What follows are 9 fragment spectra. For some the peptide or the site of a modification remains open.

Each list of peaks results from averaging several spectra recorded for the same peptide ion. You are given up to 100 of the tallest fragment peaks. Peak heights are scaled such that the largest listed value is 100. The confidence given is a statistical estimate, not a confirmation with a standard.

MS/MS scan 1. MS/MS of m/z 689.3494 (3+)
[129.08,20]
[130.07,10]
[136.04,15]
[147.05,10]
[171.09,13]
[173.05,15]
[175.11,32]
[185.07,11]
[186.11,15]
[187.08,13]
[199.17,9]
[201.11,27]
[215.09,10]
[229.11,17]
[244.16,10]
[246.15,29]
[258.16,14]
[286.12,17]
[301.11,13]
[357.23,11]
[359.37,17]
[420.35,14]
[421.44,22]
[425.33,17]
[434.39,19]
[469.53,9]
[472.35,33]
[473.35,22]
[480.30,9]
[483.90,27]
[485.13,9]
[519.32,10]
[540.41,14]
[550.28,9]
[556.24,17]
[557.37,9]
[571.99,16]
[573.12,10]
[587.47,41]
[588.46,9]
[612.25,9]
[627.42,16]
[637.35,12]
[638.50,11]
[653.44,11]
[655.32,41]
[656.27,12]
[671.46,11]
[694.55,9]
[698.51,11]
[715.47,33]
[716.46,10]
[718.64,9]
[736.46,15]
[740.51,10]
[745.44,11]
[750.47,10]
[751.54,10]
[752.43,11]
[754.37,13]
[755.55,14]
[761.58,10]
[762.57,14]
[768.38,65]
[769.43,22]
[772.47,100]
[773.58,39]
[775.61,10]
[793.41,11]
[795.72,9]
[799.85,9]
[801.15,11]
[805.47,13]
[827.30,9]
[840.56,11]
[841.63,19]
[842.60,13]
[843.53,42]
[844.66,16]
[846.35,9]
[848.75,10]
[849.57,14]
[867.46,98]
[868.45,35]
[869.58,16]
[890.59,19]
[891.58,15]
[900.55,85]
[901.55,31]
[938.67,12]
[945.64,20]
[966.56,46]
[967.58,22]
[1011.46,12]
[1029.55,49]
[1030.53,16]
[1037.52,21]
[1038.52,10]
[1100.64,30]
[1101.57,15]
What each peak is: y1 175.11, y2 246.15, y3 359.37, y4 472.35, y5 587.47, y6 715.47, y7 772.47, y8 843.53, y9 900.55, y10 1029.55, y11 1100.64, b5 556.24, b6 655.32, b7 768.38, b8 867.46, b8(2+) 434.39, b9 966.56, b9(2+) 483.90, b10 1037.52, b10(2+) 519.32, b12(2+) 612.25, b15(2+) 740.51, y5+i 588.46, b6+i 656.27, y6+i 716.46, b7+i 769.43, y7+i 773.58, y8+i 844.66, b8+i 868.45, y9+i 901.55, b9+i 967.58, y10+i 1030.53, b10+i 1038.52, y11+i 1101.57
Ranking:
1) DN[Deamidated]GHMVIVVAEGAGQDLIAR - 0.99
Theoretical neutral mass: 2065.0262 Da | Intensity explained: 56% | Bond coverage: 15 of 19 | Residues whose order the peaks leave open: D1-M5

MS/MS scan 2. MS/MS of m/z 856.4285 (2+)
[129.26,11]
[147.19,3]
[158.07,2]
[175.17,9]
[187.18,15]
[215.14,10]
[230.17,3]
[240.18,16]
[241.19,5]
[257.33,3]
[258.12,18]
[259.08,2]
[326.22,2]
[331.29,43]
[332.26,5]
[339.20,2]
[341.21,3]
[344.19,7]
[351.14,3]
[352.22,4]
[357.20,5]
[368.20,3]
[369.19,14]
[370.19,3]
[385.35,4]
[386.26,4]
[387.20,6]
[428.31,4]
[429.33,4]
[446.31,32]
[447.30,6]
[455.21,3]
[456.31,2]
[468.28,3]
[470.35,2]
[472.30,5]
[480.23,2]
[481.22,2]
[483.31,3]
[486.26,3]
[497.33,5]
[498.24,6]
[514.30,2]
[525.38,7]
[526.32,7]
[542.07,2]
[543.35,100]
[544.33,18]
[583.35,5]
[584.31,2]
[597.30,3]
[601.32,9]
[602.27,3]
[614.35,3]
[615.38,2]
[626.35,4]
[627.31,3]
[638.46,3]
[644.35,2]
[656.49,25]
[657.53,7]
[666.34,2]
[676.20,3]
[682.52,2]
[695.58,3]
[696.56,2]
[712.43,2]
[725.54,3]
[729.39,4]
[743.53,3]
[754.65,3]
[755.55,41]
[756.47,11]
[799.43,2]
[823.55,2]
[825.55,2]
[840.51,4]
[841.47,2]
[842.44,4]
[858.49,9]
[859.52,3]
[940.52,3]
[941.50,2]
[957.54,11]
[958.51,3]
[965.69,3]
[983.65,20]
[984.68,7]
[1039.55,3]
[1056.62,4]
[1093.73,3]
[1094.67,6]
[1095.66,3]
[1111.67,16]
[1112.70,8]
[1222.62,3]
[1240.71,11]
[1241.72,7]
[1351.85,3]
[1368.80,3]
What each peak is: y1 175.17, y3 331.29, y4 446.31, y5 543.35, y6 656.49, y7 755.55, y9 983.65, y10 1111.67, y11 1240.71, y12 1368.80, b2 215.14, b3 344.19, b4 472.30, b5 601.32, b6 729.39, b7 858.49, b8 957.54, b9 1056.62, y2-17 257.33, y4-17 429.33, y5-18 525.38, y6-18 638.46, y9-18 965.69, y10-18 1093.73, y10-17 1094.67, y11-18 1222.62, y12-17 1351.85, b3-18 326.22, b4-17 455.21, b5-18 583.35, b6-17 712.43, b8-17 940.52, b9-17 1039.55, a2 187.18, y4+i 447.30, y5+i 544.33, b5+i 602.27, y6+i 657.53, y7+i 756.47, b7+i 859.52, b8+i 958.51, y9+i 984.68, y10-17+i 1095.66, y10+i 1112.70, y11+i 1241.72
Ranking:
1) DVEQEQEVVLPN[Deamidated]GVR - 0.99
Theoretical neutral mass: 1710.8424 Da | Intensity explained: 69% | Bond coverage: 12 of 14 | Residues whose order the peaks leave open: D1-V2, G13-V14

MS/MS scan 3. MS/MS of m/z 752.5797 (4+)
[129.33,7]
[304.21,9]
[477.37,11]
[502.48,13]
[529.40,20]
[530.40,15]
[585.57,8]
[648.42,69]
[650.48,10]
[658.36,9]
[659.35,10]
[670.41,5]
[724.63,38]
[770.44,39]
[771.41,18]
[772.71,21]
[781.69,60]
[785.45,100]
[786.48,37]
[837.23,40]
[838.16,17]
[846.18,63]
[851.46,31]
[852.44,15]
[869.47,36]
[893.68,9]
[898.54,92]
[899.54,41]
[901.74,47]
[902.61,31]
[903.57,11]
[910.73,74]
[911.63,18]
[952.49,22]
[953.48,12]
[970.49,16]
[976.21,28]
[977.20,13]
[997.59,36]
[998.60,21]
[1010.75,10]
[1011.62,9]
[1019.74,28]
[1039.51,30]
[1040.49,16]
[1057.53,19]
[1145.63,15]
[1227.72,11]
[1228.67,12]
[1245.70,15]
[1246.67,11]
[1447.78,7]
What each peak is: y2 304.21, y5 648.42, y6 785.45, y7 898.54, y8 997.59, y10 1245.70, y12 1447.78, y12(2+) 724.63, y13(2+) 781.69, y14(2+) 846.18, y15(2+) 910.73, y16(2+) 976.21, y17(2+) 1019.74, b8 770.44, b9 869.47, b10 970.49, b11 1057.53, b11(2+) 529.40, b13(2+) 659.35, y10-18 1227.72, y10-17 1228.67, y17-18(2+) 1010.75, b9-18 851.46, b10-18 952.49, b11-18 1039.51, b13-18(2+) 650.48, b8+i 771.41, y6+i 786.48, y7+i 899.54, y8+i 998.60, y10+i 1246.67
Ranking:
1) DGSSHQGTVTSMEENSN[Deamidated]TFVLHSEQER - 0.75
2) DGSSHQGTVTSMEEN[Deamidated]SNTFVLHSEQER - 0.15
3) DGSSHQGTVTSMEENSNTFVLHSEQ[Deamidated]ER - 0.10
The peaks do not settle the modification site.

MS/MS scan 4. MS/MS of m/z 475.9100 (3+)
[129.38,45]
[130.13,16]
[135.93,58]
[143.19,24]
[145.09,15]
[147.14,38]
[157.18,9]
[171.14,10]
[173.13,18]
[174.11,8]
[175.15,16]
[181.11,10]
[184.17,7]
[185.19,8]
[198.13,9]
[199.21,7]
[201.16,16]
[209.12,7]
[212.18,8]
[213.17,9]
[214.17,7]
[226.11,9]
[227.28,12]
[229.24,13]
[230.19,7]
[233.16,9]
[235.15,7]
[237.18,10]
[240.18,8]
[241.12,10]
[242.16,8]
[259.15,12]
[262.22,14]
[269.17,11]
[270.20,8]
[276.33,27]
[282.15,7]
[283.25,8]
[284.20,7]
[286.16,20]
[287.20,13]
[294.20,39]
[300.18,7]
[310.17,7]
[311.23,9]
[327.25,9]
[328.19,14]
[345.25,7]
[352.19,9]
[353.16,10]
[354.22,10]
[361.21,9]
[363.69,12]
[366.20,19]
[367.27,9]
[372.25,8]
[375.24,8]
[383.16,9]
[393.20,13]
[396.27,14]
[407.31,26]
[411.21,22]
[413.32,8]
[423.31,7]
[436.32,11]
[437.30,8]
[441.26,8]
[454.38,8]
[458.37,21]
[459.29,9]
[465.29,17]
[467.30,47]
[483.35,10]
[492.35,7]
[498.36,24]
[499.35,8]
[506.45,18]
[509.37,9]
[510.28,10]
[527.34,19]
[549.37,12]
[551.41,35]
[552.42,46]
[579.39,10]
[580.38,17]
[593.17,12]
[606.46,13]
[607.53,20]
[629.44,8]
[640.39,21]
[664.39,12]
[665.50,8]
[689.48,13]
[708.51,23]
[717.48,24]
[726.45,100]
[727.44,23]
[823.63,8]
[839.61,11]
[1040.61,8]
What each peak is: y1 147.14, y2 262.22, y3 361.21, y4 498.36, y5 629.44, y6 726.45, y7 839.61, y9(2+) 492.35, y10 1040.61, y11(2+) 549.37, y12(2+) 593.17, b8(2+) 294.20, b4-18 311.23, b2 or y1-18 129.38, b14(2+) or y13-18(2+) 640.39, y4+i 499.35, y6+i 727.44
Ranking:
1) AGISGGGSLPMHVDK - 0.99
Theoretical neutral mass: 1424.7082 Da | Intensity explained: 26% | Bond coverage: 11 of 14 | Residues whose order the peaks leave open: A1-I3, G7-S8

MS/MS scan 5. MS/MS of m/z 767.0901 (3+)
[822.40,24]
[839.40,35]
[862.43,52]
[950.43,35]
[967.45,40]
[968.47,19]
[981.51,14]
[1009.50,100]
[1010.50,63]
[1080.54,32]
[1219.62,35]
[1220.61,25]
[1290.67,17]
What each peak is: y7 839.40, y8 967.45, y9 1080.54, y11 1290.67, b9 862.43, b10 1009.50, b12 1219.62, y7-17 822.40, y8-17 950.43, a10 981.51, y8+i 968.47, b10+i 1010.50, b12+i 1220.61
Ranking:
1) DLVLGHGGLFPLLQQLNEHAK - 0.90
Theoretical neutral mass: 2298.2485 Da | Intensity explained: 100% | Bond coverage: 5 of 20 | Residues whose order the peaks leave open: D1-L9, P11-L12, Q15-K21

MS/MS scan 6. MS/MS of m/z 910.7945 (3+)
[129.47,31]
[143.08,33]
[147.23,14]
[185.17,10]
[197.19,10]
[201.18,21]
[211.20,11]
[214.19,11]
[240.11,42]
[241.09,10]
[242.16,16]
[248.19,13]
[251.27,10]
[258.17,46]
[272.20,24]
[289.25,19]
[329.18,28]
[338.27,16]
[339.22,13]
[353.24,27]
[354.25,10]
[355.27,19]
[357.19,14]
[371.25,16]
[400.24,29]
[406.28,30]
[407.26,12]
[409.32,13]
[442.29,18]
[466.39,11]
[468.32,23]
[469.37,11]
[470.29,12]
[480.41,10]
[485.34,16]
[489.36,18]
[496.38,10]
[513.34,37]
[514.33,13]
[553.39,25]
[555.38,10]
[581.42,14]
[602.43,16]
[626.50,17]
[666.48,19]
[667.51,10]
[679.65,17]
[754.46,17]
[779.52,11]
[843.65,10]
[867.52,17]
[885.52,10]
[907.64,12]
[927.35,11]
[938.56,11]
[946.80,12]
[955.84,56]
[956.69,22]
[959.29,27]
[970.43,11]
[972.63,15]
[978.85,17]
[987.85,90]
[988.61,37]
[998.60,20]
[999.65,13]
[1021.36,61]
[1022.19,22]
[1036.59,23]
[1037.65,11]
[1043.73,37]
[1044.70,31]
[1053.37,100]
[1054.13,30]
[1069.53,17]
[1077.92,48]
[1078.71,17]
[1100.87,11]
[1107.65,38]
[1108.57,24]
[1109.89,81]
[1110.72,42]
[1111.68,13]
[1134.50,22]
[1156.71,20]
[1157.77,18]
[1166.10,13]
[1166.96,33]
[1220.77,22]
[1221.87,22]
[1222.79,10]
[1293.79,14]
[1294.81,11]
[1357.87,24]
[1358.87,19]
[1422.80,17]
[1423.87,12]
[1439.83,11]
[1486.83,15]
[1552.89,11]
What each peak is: y1 147.23, y2 248.19, y4 406.28, y5 553.39, y6 666.48, y7 779.52, y8 907.64, y9 1036.59, y10 1107.65, y11 1220.77, y12 1357.87, y12(2+) 679.65, y13 1486.83, y17(2+) 959.29, y18(2+) 987.85, y19(2+) 1053.37, y20(2+) 1109.89, y21(2+) 1166.10, b2 143.08, b3 272.20, b4 400.24, b5 513.34, b6 626.50, a5 485.34, b5-17 or y13(3+) 496.38, b5+i 514.33, y6+i 667.51, y9+i 1037.65, y10+i 1108.57, y12+i 1358.87
Ranking:
1) AAEQLLMGSTELEHLAEQLLM[Oxidation]GTTK - 0.99
Theoretical neutral mass: 2729.3616 Da | Intensity explained: 38% | Bond coverage: 19 of 24 | Residues whose order the peaks leave open: S9-L12, G22-T23

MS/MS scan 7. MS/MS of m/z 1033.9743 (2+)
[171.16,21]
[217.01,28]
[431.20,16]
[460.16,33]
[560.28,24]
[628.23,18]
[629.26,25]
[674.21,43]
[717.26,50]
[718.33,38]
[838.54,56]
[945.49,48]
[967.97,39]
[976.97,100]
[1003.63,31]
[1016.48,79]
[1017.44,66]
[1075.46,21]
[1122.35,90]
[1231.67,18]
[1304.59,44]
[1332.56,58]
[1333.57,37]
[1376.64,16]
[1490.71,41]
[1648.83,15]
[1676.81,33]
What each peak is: y10 945.49, b5 674.21, b8 1122.35, b10 1332.56, b12 1490.71, b14(2+) 838.54, y6-17 560.28, y13-17 1376.64, a2 217.01, a4 460.16, b10+i 1333.57
Ranking:
1) DENEWYREPISANATSGK - 0.90
Theoretical neutral mass: 2065.9341 Da | Intensity explained: 43% | Bond coverage: 5 of 17 | Residues whose order the peaks leave open: D1-W5, Y6-E8, P9-I10, S11-A12, N13-A14, T15-K18

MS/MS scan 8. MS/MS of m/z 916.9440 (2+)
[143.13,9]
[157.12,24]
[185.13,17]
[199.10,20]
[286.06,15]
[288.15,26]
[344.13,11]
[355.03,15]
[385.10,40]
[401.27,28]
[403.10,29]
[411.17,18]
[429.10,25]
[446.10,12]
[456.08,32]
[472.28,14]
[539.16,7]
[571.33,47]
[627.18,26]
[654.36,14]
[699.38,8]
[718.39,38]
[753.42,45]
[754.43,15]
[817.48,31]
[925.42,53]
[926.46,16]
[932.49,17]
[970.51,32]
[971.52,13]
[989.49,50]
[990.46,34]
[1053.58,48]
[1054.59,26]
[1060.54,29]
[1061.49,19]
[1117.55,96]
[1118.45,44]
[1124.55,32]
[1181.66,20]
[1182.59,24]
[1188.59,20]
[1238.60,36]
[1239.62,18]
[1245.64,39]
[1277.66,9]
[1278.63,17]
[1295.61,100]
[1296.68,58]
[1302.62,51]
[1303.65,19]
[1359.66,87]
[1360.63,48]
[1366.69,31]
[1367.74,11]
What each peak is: y2 288.15, y3 401.27, y5 571.33, y6 718.39, y7 817.48, y8 932.49, y9 989.49, y10 1060.54, y11 1117.55, y12 1188.59, y13 1245.64, y14 1302.62, y15 1359.66, b4 403.10, y1-18 157.12, b2-18 199.10, b4-18 385.10, b5-18 456.08, b8-18 627.18, a5 446.10, y9+i 990.46, y10+i 1061.49, y11+i 1118.45, y14+i 1303.65, y15+i 1360.63
Ranking:
1) ESDAAGGGAGAGDVM[Oxidation]GLLLR - 0.99
Theoretical neutral mass: 1831.8734 Da | Intensity explained: 54% | Bond coverage: 14 of 19 | Residues whose order the peaks leave open: E1-A4, G16-L17, L19-R20

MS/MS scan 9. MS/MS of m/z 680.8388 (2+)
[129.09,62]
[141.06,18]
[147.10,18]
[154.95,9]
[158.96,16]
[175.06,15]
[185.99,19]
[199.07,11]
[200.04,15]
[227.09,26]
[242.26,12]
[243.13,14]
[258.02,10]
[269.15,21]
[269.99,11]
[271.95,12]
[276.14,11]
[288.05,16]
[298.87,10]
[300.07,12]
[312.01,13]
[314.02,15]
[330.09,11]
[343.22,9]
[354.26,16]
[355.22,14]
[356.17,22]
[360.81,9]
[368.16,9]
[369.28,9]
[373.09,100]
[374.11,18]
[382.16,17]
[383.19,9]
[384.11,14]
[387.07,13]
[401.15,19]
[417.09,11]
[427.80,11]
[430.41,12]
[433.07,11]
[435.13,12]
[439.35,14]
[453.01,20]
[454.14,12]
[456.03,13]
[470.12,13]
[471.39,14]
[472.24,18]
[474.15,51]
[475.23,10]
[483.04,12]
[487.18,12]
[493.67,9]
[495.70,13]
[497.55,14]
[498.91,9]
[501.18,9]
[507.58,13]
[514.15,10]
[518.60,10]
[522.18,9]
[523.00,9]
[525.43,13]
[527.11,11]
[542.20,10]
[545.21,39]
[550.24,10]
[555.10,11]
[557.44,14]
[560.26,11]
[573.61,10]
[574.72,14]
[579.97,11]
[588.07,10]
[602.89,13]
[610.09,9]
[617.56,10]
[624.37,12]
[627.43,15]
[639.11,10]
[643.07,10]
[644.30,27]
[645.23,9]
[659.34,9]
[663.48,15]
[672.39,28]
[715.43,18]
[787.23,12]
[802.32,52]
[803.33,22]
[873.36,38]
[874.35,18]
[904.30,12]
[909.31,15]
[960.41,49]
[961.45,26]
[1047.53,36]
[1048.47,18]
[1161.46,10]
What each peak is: y1 147.10, y2 276.14, y3 373.09, y4 474.15, y5 545.21, y6 644.30, y7 715.43, y8 802.32, y9 873.36, y10 960.41, y11 1047.53, y12 1161.46, b2 129.09, b3 200.04, b4 314.02, b5 401.15, b5-17 384.11, b6-18 470.12, b7-17 542.20, y3+i 374.11, y4+i 475.23, y6+i 645.23, y8+i 803.33, y9+i 874.35, y10+i 961.45, y11+i 1048.47
Ranking:
1) AGANSSASAVATPEK - 0.99
Theoretical neutral mass: 1359.6630 Da | Intensity explained: 43% | Bond coverage: 13 of 14 | Residues whose order the peaks leave open: A1-G2

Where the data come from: The sample originates from Zea mays. Fragmentation mode: HCD. Expect fragment mass errors of up to 0.5 m/z.